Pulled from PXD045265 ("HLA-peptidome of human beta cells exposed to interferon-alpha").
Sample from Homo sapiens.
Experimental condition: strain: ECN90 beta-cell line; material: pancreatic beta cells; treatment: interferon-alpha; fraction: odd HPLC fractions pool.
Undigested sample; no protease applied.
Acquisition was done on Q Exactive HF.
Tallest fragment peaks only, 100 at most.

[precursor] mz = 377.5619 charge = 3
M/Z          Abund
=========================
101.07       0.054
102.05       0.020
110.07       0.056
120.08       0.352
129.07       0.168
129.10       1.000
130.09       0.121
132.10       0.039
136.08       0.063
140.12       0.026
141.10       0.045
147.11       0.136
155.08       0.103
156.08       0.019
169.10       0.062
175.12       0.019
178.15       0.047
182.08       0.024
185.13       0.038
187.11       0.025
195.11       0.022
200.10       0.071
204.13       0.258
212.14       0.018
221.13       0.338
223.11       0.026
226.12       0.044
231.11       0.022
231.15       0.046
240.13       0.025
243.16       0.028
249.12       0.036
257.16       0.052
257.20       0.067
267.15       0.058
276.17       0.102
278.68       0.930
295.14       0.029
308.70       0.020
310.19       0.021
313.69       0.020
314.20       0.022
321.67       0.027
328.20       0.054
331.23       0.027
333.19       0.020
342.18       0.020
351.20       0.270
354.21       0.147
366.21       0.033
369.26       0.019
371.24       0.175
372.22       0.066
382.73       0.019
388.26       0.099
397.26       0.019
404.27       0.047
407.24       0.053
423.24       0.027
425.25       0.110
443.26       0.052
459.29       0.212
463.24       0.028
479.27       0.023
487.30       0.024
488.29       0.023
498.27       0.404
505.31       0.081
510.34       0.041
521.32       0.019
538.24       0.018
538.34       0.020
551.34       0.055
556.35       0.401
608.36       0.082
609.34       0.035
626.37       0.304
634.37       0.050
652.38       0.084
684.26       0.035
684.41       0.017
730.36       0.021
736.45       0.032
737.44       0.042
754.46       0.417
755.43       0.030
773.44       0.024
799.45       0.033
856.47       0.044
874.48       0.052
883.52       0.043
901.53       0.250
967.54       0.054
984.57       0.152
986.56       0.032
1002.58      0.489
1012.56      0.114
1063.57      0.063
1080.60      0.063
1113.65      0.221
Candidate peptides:
1. KTFKKFFGK - 0.98
Error: -0.8 ppm; Intensity explained: 46%; Bond coverage: 8 of 8; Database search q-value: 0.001; Protein: CRACD-like protein (CRACDL, Q6NV74); Taxon: Homo sapiens; Measured neutral mass: 1129.664 Da; Residues the ladder does not order: none
Peak identities: {"120.08": "Imm-F", "129.10": "y1-H2O+", "130.09": "y1-NH3+", "147.11": "y1+", "187.11": "y2-NH3+", "204.13": "y2+", "212.14": "b2-H2O+", "308.70": "b5-NH3++", "313.69": "y5++", "333.19": "y3-H2O+", "351.20": "y3+", "404.27": "internal-FKK", "423.24": "internal-KFF", "487.30": "b4-H2O+", "488.29": "b4-NH3+", "498.27": "y4+", "505.31": "b4+", "551.34": "internal-FKKF", "609.34": "y5-NH3+", "626.37": "y5+", "737.44": "y6-NH3+", "754.46": "y6+", "901.53": "y7+", "967.54": "b8-NH3+", "984.57": "b8+", "1002.58": "y8+"}